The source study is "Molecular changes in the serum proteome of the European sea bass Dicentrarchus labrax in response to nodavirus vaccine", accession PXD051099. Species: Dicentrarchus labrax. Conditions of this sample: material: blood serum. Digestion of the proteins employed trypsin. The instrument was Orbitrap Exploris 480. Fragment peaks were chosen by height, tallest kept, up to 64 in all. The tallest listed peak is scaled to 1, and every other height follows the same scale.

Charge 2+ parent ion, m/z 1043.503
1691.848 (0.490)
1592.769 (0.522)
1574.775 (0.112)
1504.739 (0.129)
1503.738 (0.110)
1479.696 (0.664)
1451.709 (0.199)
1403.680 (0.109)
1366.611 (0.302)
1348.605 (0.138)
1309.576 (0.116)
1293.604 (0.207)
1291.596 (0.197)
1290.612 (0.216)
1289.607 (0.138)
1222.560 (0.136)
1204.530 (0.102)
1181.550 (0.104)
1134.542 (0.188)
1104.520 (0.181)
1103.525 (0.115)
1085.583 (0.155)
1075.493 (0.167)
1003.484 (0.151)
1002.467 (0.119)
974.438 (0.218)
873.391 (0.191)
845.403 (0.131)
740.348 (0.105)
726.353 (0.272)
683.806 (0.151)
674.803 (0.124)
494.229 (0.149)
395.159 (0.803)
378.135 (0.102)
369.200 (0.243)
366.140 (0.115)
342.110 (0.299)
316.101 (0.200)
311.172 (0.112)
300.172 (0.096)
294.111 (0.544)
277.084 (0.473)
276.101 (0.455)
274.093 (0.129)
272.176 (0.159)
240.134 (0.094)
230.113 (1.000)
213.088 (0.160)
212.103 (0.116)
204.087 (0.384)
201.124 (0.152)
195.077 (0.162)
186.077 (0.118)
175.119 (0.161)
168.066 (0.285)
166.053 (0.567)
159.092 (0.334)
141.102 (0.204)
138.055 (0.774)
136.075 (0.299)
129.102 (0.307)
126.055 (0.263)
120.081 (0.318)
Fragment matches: y1 +M(ox) (166.053), y2 +Q (294.111), y3 +T (395.159), y4 +V (494.229), b2 +IW (300.172), b7 (873.391), b8 +T (974.438), b9 +T (1075.493), b10 +F (1222.560), b11 +S (1309.576), b12 +G (1366.611), b12++ (683.806), b13 +L (1479.696), b13++ (740.348), b14 +L (1592.769), b15 +V (1691.848), y2-CH4SO (230.113), y2-H2O (276.101), y2-NH3 (277.084), y3-NH3 (378.135), b10-H2O (1204.530), b12-H2O (1348.605), b12-H2O++ (674.803), b14-H2O (1574.775), a2 (272.176), internal VT (201.124), imm. F (120.081), imm. Y (136.075), imm. W (159.092)
Suggested sequence: IWGTDYHTTFSGLLVTQM(ox) (confidence 99%)
Molecular formula: C95H140N22O29S | Backbone bonds with an ion: 12 of 17 | Protein match: C1q domain-containing protein (LOC127363984, A0A8P4FZY9) | Measured neutral mass: 2084.991 Da